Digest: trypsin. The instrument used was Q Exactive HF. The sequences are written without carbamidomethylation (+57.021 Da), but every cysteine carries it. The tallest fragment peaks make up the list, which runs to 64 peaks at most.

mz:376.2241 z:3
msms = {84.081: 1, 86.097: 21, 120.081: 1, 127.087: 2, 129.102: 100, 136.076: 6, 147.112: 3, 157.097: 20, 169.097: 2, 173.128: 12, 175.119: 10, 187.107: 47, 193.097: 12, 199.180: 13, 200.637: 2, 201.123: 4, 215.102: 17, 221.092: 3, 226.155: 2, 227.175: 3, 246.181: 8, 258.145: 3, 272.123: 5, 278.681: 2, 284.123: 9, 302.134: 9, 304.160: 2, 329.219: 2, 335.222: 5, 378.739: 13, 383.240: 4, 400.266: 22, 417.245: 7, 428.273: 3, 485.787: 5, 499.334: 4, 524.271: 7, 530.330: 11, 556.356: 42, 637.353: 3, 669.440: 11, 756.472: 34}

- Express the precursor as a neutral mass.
  Using (m/z − 1.00728) × 3, the mass is 1125.650 Da.

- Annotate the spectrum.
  [(175.119, "y1 +R"), (400.266, "y3 +PK"), (200.637, "y3^2"), (499.334, "y4 +V"), (556.356, "y5 +G"), (278.681, "y5^2"), (669.440, "y6 +L"), (335.222, "y6^2"), (756.472, "y7 +S"), (378.739, "y7^2"), (428.273, "y8^2 +V"), (485.787, "y9^2 +D"), (157.097, "b2 +GV"), (272.123, "b3 +D"), (383.240, "y3-NH3"), (129.102, "a2"), (169.097, "internal VS-H2O"), (173.128, "internal SL-CO"), (187.107, "internal VS"), (201.123, "internal SL"), (215.102, "internal VD"), (226.155, "internal PK"), (258.145, "internal SLG"), (284.123, "internal DVS-H2O"), (302.134, "internal DVS"), (84.081, "imm K-NH3"), (86.097, "imm L/I")]

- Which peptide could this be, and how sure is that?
  GVDVSLGVPKR
P(correct): 99%
Other contenders: nothing close